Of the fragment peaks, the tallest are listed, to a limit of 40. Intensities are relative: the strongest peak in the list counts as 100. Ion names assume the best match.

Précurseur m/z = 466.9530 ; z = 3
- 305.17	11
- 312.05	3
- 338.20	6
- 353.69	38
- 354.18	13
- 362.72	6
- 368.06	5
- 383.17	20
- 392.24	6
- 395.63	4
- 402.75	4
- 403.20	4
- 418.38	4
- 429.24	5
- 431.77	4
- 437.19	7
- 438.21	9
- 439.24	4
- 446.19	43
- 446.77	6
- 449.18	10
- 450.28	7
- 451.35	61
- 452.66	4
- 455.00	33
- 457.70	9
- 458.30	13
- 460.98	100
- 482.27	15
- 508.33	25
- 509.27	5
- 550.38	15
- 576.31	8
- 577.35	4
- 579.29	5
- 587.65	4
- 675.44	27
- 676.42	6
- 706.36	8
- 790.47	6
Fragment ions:
y1: 451.35
y2: 508.33
y3^2+: 305.17
y4^2+: 362.72
b1: 418.38
b3: 576.31
b4: 675.44
b4^2+: 338.20
b5: 790.47
b6^2+: 446.19
y4-H2O^2+: 353.69
y7-H2O^2+: 482.27
prec-H2O^3+: 460.98
y2 iso1: 509.27
b3 iso1: 577.35
b4 iso1: 676.42
Proposed peptide: [+304.2071]-LTGVDTGK[+304.2071] (confidence 99%)
Mods: a TMTpro tag on the N-terminus and a TMTpro tag on K8; Precursor error: -0.3 ppm; From protein: Coenzyme A biosynthesis bifunctional protein CoaBC (coaBC, A0A291Q443); Protein positions: 153-160

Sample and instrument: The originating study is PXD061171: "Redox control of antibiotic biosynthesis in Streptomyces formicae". The sample under study is from Streptomyces formicae. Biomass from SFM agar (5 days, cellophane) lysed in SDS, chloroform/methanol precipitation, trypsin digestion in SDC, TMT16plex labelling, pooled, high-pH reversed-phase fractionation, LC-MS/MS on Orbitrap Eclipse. Sample details: material: whole-cell biomass; medium: SFM agar; time: 5 days growth. Proteolysis: trypsin. Tandem mass spectra were obtained on Orbitrap Eclipse by means of CID fragmentation. The fragment scans are low resolution (about ±0.5 m/z).